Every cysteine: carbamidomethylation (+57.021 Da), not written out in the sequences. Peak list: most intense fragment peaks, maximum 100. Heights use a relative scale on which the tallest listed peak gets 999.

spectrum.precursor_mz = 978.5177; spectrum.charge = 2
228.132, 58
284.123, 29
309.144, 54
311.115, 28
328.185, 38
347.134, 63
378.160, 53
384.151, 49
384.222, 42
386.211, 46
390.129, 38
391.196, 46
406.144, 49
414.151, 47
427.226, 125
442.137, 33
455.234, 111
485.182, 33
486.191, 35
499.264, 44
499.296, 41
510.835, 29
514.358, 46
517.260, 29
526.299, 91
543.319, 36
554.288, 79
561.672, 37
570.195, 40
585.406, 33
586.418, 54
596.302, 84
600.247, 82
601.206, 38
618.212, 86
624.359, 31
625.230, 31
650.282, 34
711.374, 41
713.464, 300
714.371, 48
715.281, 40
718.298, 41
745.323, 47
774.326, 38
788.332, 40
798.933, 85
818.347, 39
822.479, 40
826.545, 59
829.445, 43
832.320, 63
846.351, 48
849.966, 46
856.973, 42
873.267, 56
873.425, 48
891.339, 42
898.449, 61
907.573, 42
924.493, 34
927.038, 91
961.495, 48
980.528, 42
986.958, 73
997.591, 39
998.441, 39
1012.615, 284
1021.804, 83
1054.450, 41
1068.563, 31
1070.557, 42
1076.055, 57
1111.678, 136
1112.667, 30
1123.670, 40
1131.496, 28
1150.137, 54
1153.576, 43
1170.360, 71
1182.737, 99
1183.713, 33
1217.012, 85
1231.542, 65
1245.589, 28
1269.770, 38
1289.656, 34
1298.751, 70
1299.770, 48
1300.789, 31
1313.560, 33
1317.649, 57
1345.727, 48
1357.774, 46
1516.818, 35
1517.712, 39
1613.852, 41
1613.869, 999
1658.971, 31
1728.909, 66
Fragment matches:
  1613.869 y15
  713.464 y6
  1012.615 y9
  1111.678 y10
  1182.737 y11
  798.933 y15-NH3++
  600.247 b5
  1728.909 y16
  826.545 y7
  228.132 b2
  384.222 internal ALQA
  1269.770 y12
  1516.818 y14
  585.406 y5
Proposed sequence: NLDPCSSAVDALQALLLR - 0.99
Explained intensity: 36%
Source protein: Maestro heat-like repeat-containing protein family member 1 (Mroh1, E0CZ22)
Location: 1258-1275
Species: Mus musculus
Measured neutral mass: 1955.021 Da

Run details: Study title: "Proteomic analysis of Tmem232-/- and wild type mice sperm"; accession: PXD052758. This sample is of Mus musculus origin. The sample: material: sperm from caudal epididymis; time: 8 weeks old; multiplexed genotypes: Tmem232 knockout and wild type. Digestion enzyme: trypsin. Data acquired on timsTOF Pro. Processing: isotope clusters collapsed and converted to charge 1; other peaks left as measured.